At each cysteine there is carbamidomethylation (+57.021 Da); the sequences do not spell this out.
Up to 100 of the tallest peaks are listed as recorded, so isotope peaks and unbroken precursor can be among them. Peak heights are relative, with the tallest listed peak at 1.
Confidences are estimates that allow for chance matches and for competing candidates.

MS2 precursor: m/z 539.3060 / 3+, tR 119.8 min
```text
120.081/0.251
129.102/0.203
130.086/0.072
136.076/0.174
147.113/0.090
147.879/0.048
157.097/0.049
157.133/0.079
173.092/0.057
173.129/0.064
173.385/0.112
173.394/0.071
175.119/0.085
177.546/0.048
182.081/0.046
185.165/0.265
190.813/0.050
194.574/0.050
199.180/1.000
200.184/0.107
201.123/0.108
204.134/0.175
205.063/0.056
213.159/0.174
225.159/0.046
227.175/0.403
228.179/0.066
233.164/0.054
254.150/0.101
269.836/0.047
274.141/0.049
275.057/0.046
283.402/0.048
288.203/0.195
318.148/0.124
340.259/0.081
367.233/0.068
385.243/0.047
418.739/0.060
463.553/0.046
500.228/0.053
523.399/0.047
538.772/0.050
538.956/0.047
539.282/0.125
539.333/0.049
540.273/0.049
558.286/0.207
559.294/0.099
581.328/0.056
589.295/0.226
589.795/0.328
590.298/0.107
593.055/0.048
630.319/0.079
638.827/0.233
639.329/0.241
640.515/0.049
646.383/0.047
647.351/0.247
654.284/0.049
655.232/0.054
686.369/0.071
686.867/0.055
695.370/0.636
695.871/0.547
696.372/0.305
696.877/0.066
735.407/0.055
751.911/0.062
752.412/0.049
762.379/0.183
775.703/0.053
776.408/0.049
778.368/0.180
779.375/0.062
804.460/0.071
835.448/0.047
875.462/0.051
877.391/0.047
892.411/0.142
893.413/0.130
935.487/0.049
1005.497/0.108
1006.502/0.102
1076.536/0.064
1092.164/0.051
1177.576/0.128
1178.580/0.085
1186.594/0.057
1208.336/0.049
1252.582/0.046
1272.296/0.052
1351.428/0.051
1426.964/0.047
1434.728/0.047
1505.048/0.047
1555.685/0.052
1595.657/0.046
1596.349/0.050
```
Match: unknown

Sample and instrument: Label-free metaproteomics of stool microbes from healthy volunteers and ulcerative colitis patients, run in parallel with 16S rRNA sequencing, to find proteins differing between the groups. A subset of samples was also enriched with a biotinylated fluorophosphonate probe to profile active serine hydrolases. Recorded for this sample: organism: human gut microbiota; material: fecal microbes (stool). Digestion: trypsin. The mass spectrometer used was Orbitrap Fusion, with HCD as the fragmentation method.